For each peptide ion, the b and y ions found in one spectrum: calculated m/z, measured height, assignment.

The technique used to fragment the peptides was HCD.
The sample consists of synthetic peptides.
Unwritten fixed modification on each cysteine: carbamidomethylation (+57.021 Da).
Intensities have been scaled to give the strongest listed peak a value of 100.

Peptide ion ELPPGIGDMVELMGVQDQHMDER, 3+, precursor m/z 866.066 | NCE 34
-----
175.119 = 75 [y1]
243.134 = 33 [b2]
304.162 = 100 [y2]
419.188 = 15 [y3]
529.720 = 10 [y8 2+]
550.229 = 15 [y4]
607.765 = 16 [y10 2+]
687.288 = 22 [y5]
815.346 = 36 [y6]
930.373 = 33 [y7]
1009.502 = 36 [b10]
1058.432 = 63 [y8]
1080.480 = 14 [y19 2+]
1129.006 = 21 [y20 2+]
1177.532 = 15 [y21 2+]
1214.522 = 70 [y10]
1345.562 = 33 [y11]
1458.646 = 14 [y12]
-----

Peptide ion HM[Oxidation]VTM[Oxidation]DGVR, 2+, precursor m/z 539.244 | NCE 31
-----
175.119 = 39 [y1]
243.112 = 2 [b4 2+]
285.102 = 61 [b2]
331.209 = 100 [y3]
347.663 = 8 [y6 2+]
374.144 = 2 [b6 2+]
384.170 = 14 [b3]
402.654 = 1 [b7 2+]
446.236 = 14 [y4]
470.715 = 2 [y8 2+]
593.271 = 8 [y5]
632.253 = 3 [b5]
694.319 = 36 [y6]
747.280 = 10 [b6]
793.387 = 58 [y7]
804.302 = 2 [b7]
903.370 = 1 [b8]
940.423 = 32 [y8]
-----

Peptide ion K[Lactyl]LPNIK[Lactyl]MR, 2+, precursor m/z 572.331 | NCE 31
-----
175.119 = 31 [y1]
263.155 = 3 [b4 2+]
306.159 = 3 [y2]
310.183 = 1 [y4 2+]
314.207 = 14 [b2]
367.205 = 1 [y5 2+]
411.260 = 1 [b3]
415.731 = 36 [y6 2+]
485.276 = 1 [b7 2+]
506.276 = 8 [y3]
525.303 = 8 [b4]
619.360 = 4 [y4]
733.403 = 10 [y5]
830.455 = 100 [y6]
943.539 = 4 [y7]
969.544 = 2 [b7]
-----

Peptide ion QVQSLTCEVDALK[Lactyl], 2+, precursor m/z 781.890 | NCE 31
-----
219.134 = 10 [y1]
228.134 = 100 [b2]
356.193 = 39 [b3]
443.225 = 21 [b4]
518.282 = 63 [y4]
617.350 = 50 [y5]
717.861 = 1 [y12 2+]
746.393 = 30 [y6]
817.387 = 10 [b7]
946.430 = 4 [b8]
1335.646 = 1 [y11]
-----

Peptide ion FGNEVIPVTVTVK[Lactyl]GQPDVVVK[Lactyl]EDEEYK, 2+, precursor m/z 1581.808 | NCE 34
-----
319.140 = 42 [b3]
448.183 = 100 [b4]
547.251 = 76 [b5]
660.335 = 27 [b6]
812.331 = 48 [y6]
1012.447 = 95 [y7]
1111.515 = 94 [y8]
1210.584 = 32 [y9]
1309.652 = 34 [y10]
1521.732 = 98 [y12]
-----

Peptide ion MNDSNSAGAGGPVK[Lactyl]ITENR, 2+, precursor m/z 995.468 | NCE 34
-----
175.119 = 23 [y1]
246.091 = 12 [b2]
289.162 = 31 [y2]
361.118 = 14 [b3]
418.204 = 12 [y3]
448.150 = 6 [b4]
519.252 = 52 [y4]
632.336 = 35 [y5]
649.225 = 4 [b6]
815.413 = 3 [y16 2+]
832.452 = 34 [y6]
931.521 = 2 [y7]
1028.573 = 33 [y8]
1085.595 = 32 [y9]
1142.616 = 96 [y10]
1213.654 = 30 [y11]
1270.675 = 100 [y12]
1341.712 = 38 [y13]
1428.744 = 32 [y14]
1542.787 = 10 [y15]
1629.819 = 4 [y16]
1744.846 = 2 [y17]
-----